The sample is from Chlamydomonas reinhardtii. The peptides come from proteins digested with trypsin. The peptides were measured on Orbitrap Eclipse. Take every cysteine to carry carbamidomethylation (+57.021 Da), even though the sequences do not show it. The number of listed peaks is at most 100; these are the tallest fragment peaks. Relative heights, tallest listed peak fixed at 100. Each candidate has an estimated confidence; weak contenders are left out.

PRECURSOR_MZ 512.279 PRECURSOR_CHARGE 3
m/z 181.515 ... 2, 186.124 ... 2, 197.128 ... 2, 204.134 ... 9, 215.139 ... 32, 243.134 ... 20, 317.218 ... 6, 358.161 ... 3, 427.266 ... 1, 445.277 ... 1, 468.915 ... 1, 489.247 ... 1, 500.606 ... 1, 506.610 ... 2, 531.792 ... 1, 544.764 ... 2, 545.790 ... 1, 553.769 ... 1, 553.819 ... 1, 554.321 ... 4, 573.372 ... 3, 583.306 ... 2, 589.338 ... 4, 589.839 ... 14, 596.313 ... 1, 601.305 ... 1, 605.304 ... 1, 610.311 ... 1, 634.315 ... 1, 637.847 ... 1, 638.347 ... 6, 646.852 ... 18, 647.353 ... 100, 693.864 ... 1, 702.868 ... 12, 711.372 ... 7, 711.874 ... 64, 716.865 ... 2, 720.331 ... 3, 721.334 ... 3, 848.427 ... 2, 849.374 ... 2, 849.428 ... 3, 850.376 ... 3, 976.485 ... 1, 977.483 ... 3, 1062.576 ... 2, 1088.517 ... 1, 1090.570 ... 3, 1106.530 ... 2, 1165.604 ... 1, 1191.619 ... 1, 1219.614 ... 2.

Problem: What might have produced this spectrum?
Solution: LEDAYRVDKQIGK (99%)

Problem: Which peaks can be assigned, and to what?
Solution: 186.124: y2-H2O, 204.134: y2, 215.139: a2, 243.134: b2, 317.218: y3, 358.161: b3, 427.266: y4-H2O, 445.277: y4, 553.819: y9^2+, 573.372: y5, 589.338: y10^2+, 637.847: y11-H2O^2+, 646.852: y11^2+, 711.372: y12^2+

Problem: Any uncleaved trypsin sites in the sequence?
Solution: Yes; the enzyme missed 2, after R6 and K9.

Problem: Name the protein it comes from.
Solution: Calcium-dependent protein kinase (CrCDPK1, A8IHF4), residues 23 to 35.